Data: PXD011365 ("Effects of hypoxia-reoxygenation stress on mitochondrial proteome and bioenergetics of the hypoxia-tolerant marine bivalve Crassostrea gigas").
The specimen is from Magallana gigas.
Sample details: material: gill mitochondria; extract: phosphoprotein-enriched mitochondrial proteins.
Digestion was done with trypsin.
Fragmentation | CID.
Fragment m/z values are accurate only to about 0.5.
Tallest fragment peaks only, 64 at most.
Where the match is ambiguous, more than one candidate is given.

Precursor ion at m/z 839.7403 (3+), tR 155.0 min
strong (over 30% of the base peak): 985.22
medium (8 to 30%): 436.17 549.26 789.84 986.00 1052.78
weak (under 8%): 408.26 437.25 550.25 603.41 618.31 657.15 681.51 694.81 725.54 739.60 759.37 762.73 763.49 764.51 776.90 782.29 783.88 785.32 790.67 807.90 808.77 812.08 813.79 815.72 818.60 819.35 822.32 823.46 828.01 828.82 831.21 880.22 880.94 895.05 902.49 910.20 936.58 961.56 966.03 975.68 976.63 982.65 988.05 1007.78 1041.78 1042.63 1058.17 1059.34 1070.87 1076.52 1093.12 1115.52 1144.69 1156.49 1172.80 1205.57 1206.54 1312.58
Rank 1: (+42.01)-MDFLPISFYRPGYQAQGTPMR
Est. probability: 99%
Modified residues: acetylation on the N-terminus
Explained intensity: 49%
Bond coverage: 5 of 20
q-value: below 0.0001
Marked peaks:
- a3, 408.26
- b3, 436.17
- b3 isotope, 437.25
- b4, 549.26
- b4 isotope, 550.25
- y11++, 603.41
- y12++, 681.51
- y17++, 985.22
- y18++, 1041.78
- b18++, 1058.17
- y11, 1205.57
- y11 isotope, 1206.54
- b10, 1312.58